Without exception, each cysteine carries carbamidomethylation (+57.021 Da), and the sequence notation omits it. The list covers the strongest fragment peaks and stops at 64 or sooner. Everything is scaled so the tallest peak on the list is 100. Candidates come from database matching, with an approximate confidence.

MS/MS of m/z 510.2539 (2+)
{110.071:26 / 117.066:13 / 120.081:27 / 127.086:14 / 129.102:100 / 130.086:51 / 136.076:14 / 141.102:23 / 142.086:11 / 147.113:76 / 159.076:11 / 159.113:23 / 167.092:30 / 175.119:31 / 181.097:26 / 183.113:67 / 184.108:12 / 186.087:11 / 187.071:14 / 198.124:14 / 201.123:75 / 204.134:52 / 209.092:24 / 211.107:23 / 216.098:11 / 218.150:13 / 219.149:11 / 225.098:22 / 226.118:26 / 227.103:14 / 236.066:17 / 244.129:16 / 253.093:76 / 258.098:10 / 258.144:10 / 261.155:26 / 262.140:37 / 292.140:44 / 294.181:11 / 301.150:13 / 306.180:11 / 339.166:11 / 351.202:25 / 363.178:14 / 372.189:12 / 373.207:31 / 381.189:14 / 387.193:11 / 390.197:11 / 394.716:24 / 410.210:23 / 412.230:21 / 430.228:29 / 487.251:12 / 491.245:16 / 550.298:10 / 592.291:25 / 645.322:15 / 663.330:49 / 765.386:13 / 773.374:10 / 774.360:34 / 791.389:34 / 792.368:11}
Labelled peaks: 129.102 is y1-H2O | 130.086 is y1-NH3 | 147.113 is y1 | 201.123 is a2 | 211.107 is b2-H2O | 244.129 is y2-NH3 | 261.155 is y2 | 301.150 is int. QAT | 339.166 is b3-H2O | 372.189 is y3-H2O | 387.193 is y7-H2O^2+ | 390.197 is y3 | 491.245 is y4 | 592.291 is y5 | 645.322 is y6-H2O | 663.330 is y6 | 773.374 is y7-H2O | 774.360 is y7-NH3 | 791.389 is y7
Best candidate: [Acetyl]-SVQATTENK
Chance of being right: 99%
Mods: acetylation on the N-terminus
Calculated mass: 1018.4931 Da
Share of listed intensity explained: 38%

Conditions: The material is from Homo sapiens. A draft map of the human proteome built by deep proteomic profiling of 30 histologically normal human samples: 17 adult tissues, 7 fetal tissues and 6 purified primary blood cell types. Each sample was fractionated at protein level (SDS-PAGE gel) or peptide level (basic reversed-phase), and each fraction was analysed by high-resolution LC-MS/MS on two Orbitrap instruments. Experimental condition: clinical group: histologically normal; time: adult; material: heart; extract: SDS-PAGE gel protein fractionation; method: gel fractionation, LTQ Orbitrap Elite; fraction: 16. The protein sample was treated with trypsin for digestion. Precursors were fragmented using HCD.